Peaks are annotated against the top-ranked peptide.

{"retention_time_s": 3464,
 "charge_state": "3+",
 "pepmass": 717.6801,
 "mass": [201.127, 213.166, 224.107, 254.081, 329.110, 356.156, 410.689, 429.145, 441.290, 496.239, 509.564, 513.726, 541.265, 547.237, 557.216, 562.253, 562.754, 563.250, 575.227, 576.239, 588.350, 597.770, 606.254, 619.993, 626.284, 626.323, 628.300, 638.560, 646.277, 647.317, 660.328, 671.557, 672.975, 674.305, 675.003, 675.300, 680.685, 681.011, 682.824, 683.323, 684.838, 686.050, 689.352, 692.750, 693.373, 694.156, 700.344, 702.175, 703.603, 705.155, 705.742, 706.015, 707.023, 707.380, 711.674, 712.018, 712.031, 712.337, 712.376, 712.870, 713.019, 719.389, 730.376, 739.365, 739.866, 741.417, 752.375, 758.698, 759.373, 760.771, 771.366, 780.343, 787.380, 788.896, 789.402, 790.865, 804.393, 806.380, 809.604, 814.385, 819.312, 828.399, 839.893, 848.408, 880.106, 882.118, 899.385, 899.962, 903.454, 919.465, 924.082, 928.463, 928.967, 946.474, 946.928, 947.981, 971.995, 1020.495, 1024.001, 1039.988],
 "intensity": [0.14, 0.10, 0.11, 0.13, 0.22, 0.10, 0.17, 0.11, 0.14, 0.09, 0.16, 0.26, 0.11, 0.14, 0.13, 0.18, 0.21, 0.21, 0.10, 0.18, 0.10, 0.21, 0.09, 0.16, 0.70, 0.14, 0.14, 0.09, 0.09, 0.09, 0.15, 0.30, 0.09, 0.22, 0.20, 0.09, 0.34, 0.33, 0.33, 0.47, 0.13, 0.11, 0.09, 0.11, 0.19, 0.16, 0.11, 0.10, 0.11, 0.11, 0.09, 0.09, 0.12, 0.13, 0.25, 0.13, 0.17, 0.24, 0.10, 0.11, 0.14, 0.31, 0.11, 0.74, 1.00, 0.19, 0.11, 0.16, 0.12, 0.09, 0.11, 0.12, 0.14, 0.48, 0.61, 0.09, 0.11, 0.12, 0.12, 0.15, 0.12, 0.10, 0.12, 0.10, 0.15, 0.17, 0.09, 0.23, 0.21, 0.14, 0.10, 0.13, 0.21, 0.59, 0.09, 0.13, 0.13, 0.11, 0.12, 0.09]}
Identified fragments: b(4)-H2O at 329.11, y(7)(2+) at 513.73, a(6) at 547.24, b(6)-H2O at 557.22, y(8)(2+) at 562.25, y(8)(2+) iso1 at 562.75, b(6) at 575.23, y(9)(2+) at 597.77, y(10)(2+) at 626.28, y(17)(3+) at 660.33, b(7) at 674.31, y(11)(2+) at 682.82, y(11)(2+) iso1 at 683.32, precursor-H2O(3+) at 711.67, y(12)(2+) at 739.37, y(12)(2+) iso1 at 739.87, b(8) at 787.38, y(13)(2+) at 788.90, y(13)(2+) iso1 at 789.40, y(16)(2+) at 946.47
Peptide matches:
- DGSSDLVLIGAPHFYEQM[+15.9949]R - strong
Modified residues: oxidation on M18 | Chemical formula: C94H143N25O31S | Precursor mass error: +3.8 ppm | Matched intensity: 39% | Bond coverage: 9 of 18 | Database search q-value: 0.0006 | Protein match: Integrin subunit alpha M (ITGAM, A0AAA9TSI5) | Residues: 469-487 | Order not fixed by the main ion series: D1-G2, S4-L6, H13-R19

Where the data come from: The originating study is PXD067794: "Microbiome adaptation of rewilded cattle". Species of origin: Bos taurus. The study examines the gut microbiome of a herd of rewilded cattle foraging on forest plants, grasses and seaweeds, using metagenomics, metaproteomics and plant DNA sequencing. Faecal samples from one collection period were analysed by metaproteomics to see which forages are digested and how microbial functions look. Sample conditions: material: feces; setting: rewilded free-ranging herd, forest and coastal foraging; extract: microbial cell protein, in-gel tryptic digest. Proteolysis: trypsin. The data come from timsTOF Pro.